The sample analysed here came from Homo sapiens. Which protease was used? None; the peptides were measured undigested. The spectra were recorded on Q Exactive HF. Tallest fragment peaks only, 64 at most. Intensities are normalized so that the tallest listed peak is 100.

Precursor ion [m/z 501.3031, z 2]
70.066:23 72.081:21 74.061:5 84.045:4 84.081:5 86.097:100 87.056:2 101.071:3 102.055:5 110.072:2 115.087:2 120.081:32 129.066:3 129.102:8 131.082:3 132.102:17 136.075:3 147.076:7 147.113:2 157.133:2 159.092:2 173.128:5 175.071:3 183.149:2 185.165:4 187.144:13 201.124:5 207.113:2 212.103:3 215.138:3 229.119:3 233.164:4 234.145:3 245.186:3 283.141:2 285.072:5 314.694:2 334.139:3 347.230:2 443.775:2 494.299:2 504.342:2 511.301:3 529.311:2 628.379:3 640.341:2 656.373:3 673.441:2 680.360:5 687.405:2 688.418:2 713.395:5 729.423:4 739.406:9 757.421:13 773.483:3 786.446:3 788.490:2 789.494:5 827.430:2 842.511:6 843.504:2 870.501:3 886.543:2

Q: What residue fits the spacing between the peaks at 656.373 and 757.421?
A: Gap: 101.048 | Match: threonine (T) | Residue mass: 101.048

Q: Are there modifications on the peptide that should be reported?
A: No modifications to list.

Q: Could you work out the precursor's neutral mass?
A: Applying (m/z − 1.00728) × 2 yields 1000.592 Da.

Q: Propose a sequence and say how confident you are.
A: VETRGITIL, 95%

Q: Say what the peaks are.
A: 72.081 -> immonium V, 74.061 -> immonium T, 84.045 -> immonium E-H2O, 86.097 -> immonium L/I, 102.055 -> immonium E, 132.102 -> y1+, 187.144 -> int IT-CO, 201.124 -> a2+, 215.138 -> int IT, 229.119 -> b2+, 245.186 -> y2+, 628.379 -> a6+, 656.373 -> b6+, 729.423 -> a7+, 739.406 -> b7-H2O+, 757.421 -> b7+, 773.483 -> y7+, 842.511 -> a8+, 870.501 -> b8+

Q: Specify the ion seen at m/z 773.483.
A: The peak at m/z 773.483 belongs to y7+, i.e. the last 7 residues (TRGITIL), charge 1+.